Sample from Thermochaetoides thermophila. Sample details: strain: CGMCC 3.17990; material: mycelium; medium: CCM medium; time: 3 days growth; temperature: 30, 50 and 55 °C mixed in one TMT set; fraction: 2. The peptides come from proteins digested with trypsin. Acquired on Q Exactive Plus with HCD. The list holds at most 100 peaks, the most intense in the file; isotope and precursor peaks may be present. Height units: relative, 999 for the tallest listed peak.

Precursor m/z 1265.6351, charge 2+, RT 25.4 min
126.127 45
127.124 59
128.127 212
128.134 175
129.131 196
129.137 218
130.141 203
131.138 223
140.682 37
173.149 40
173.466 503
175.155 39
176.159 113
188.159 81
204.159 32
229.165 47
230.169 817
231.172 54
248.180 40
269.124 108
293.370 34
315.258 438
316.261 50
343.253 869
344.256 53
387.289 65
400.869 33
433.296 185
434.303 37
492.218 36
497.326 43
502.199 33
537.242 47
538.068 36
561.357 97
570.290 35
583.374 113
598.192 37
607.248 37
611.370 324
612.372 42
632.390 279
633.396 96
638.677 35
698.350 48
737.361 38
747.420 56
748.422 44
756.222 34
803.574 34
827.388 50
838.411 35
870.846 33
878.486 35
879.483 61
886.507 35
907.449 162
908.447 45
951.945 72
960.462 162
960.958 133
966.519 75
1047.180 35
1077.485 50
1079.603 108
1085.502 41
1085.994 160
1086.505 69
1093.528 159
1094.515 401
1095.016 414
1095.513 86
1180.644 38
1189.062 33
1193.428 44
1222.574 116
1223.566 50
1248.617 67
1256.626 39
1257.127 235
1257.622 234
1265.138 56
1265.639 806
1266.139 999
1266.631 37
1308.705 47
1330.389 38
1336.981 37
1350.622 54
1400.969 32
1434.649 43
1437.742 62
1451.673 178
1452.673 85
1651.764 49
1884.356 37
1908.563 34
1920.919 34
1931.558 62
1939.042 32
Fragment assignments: none made
Match: no confident match
Observed mass: 2529.256 Da